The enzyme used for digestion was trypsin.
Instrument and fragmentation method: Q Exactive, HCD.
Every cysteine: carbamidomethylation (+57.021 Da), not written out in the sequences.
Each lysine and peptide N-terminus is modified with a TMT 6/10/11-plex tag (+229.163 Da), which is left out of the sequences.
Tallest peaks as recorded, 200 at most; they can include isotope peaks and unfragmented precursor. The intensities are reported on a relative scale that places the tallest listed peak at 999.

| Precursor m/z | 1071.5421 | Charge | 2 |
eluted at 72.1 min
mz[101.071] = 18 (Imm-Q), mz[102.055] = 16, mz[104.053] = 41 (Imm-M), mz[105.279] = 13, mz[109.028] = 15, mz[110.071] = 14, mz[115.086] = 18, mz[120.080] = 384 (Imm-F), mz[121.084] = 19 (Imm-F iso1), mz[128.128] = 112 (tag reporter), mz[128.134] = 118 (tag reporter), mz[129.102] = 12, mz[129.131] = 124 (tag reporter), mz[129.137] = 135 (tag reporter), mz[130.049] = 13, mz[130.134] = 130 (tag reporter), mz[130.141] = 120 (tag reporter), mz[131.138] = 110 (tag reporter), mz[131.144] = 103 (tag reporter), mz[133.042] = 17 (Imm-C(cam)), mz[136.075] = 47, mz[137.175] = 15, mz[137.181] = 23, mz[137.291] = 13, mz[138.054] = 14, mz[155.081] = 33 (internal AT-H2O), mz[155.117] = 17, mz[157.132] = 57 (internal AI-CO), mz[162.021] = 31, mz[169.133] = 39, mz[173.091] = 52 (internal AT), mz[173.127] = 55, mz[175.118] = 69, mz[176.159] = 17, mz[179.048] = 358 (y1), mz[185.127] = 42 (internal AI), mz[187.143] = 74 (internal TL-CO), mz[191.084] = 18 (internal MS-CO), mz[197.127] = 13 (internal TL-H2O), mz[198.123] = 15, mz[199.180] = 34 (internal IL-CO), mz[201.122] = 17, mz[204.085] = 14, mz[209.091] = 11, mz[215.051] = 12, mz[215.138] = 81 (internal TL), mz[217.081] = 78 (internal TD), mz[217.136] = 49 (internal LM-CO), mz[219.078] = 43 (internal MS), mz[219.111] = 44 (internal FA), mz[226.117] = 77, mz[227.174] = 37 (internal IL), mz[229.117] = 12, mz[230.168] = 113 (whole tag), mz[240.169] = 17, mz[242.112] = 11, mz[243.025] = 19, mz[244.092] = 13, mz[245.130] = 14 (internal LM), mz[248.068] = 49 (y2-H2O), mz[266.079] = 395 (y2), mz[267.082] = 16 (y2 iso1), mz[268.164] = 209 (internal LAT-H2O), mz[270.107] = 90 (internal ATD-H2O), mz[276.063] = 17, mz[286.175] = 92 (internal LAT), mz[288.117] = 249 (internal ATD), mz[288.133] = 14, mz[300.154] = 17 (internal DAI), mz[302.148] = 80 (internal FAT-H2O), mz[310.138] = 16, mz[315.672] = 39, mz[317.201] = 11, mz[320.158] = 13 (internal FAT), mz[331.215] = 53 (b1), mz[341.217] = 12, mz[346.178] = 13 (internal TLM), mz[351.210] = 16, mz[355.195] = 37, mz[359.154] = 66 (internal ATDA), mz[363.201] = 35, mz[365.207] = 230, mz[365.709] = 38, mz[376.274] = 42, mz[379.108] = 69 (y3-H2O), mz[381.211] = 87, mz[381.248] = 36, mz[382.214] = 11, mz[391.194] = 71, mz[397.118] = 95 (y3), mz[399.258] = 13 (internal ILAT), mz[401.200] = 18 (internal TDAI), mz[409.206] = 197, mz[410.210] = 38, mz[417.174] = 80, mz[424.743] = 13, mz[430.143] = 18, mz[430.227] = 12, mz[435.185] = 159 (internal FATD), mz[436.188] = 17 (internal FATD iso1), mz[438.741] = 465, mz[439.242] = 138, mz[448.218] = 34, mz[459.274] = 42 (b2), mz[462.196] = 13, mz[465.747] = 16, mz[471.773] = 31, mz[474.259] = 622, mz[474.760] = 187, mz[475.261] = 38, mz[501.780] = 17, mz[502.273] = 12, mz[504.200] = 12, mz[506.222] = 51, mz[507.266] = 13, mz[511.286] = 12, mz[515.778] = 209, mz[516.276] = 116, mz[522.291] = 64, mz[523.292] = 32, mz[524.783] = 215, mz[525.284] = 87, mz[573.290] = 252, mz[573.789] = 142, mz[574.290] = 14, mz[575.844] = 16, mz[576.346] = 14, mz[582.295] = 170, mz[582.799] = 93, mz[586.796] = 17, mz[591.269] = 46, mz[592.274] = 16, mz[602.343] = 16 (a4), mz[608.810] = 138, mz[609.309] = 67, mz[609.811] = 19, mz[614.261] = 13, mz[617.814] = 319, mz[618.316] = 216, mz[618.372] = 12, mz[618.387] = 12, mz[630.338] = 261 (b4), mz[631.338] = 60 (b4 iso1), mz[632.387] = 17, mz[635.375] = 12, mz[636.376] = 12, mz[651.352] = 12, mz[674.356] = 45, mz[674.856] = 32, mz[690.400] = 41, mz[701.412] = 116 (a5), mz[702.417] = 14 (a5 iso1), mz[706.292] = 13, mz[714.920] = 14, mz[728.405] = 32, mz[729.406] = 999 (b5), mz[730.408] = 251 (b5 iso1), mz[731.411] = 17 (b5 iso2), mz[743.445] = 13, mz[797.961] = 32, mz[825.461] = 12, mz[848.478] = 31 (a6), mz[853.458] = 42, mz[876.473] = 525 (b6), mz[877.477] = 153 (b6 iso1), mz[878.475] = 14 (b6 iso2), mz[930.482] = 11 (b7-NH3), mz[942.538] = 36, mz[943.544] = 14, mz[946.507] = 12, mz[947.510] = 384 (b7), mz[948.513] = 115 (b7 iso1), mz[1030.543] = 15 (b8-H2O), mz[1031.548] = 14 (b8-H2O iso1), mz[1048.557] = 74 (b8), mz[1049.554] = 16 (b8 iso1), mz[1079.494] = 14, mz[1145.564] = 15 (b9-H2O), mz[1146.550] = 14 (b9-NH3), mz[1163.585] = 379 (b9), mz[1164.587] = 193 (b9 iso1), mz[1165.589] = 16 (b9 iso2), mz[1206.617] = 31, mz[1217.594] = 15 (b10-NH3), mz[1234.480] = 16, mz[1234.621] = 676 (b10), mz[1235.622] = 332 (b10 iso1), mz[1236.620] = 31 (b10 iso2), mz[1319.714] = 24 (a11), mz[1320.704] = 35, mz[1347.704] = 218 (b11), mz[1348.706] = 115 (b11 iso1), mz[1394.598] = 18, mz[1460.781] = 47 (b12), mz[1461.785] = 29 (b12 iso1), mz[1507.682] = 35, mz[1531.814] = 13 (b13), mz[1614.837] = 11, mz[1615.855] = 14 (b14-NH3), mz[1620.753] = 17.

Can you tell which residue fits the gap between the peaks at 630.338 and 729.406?
With a residue mass of 99.068, valine (V) matches the gap of 99.068.

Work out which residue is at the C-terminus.
That is cysteine (C).

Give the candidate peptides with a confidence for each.
TQGNVFATDAILATLMSC
Est. probability: 99%

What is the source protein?
Eukaryotic translation initiation factor 3 subunit D (EIF3D, O15371), residues 241 to 258.

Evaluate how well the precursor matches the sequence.
A theoretical m/z of 1071.5423 puts the error at -0.1 ppm.

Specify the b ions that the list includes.
b1, b2, b4, b5, b6, b7, b8, b9, b10, b11, b12 and b13.

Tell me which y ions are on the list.
y1, y2 and y3.